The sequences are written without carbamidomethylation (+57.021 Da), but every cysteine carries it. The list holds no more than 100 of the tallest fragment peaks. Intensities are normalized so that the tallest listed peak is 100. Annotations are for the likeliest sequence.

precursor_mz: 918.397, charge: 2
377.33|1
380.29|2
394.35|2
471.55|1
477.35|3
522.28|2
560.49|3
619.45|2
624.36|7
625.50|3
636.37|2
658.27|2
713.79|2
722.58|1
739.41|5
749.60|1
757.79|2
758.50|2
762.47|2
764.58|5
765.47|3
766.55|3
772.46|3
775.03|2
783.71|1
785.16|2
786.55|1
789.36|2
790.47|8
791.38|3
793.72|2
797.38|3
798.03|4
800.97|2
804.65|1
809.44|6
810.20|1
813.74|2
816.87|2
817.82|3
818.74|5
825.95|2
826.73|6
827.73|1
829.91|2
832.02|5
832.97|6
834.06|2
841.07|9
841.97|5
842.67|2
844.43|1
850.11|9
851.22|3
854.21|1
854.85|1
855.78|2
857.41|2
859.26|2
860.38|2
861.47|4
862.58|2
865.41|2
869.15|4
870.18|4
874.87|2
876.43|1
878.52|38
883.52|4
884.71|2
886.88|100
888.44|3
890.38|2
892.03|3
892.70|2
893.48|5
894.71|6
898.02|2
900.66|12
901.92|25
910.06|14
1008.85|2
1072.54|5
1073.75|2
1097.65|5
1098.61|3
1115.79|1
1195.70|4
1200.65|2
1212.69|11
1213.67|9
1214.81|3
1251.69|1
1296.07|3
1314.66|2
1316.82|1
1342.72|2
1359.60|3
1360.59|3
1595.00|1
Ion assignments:
- b11, 1212.69
- b11 isotope, 1213.67
- b15++, 841.07
- y13++, 790.47
- y5, 624.36
- b7, 764.58
- b10, 1097.65
- b8-H2O, 893.48
- y6, 739.41
- y9, 1072.54
- a8, 883.52
- y15++, 861.47
- b11-NH3, 1195.70
- y4, 477.35
- b7 isotope, 765.47
- b12, 1359.60
- y5 isotope, 625.50
- b10 isotope, 1098.61
- b12 isotope, 1360.59
- b4, 394.35
- y11, 1314.66
- y10, 1200.65
Candidate: NAAHQNKFGEDM[Oxidation]PHSH
Est. probability: 99%
Modified residues: oxidation on M12 | Monoisotopic mass: 1834.7805 Da | Bond coverage: 10 of 15 | Neutral mass: 1834.779 Da

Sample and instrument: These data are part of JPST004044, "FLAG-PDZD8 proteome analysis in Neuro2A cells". Organism(s): Mus musculus. Sample details: strain: Neuro2A; material: cells; extract: FLAG immunoprecipitate. Protease: trypsin. Run on LTQ Orbitrap. Expect fragment mass errors of up to 0.5 m/z.